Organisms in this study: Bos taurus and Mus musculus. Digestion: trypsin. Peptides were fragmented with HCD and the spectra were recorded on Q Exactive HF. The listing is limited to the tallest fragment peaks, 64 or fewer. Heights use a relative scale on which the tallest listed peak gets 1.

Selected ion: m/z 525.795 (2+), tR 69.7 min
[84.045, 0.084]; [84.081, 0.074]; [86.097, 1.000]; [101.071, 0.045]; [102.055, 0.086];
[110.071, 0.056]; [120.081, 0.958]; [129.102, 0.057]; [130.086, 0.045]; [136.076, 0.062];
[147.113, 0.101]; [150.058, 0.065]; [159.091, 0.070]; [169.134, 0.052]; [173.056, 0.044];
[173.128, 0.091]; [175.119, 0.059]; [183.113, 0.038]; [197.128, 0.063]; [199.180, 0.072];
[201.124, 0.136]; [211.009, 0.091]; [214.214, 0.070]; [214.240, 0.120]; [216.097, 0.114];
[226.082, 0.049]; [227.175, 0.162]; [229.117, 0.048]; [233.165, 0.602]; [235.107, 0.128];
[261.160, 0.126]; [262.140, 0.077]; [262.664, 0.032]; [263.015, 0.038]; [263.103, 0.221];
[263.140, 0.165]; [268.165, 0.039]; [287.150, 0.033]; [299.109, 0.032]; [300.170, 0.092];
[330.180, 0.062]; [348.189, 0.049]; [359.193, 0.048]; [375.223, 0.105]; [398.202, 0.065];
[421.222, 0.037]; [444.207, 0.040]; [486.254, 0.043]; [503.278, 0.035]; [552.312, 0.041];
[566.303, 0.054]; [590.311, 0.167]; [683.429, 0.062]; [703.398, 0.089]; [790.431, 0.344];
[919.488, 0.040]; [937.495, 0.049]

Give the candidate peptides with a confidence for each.
LFSLSQLDK
Est. probability: 0.99
Next best: nothing close

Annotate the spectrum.
- 84.045: imm Q-NH3
- 84.081: imm K-NH3
- 86.097: imm L/I
- 101.071: imm Q
- 120.081: imm F
- 129.102: y1-H2O
- 130.086: y1-NH3
- 147.113: y1
- 173.128: int SL-CO
- 183.113: int SL-H2O
- 201.124: int SL
- 216.097: int SQ
- 229.117: int LD
- 233.165: a2
- 235.107: int FS
- 261.160: b2
- 262.140: y2
- 287.150: y5-NH3^2
- 330.180: b3-H2O
- 348.189: b3
- 375.223: y3
- 444.207: int SQLD
- 486.254: y4-NH3
- 503.278: y4
- 590.311: y5
- 703.398: y6
- 790.431: y7
- 919.488: y8-H2O
- 937.495: y8

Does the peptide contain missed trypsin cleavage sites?
None.

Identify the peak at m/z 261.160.
m/z 261.160 is b2: the first 2 residues (LF), charge 1+.

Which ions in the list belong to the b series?
b2 and b3.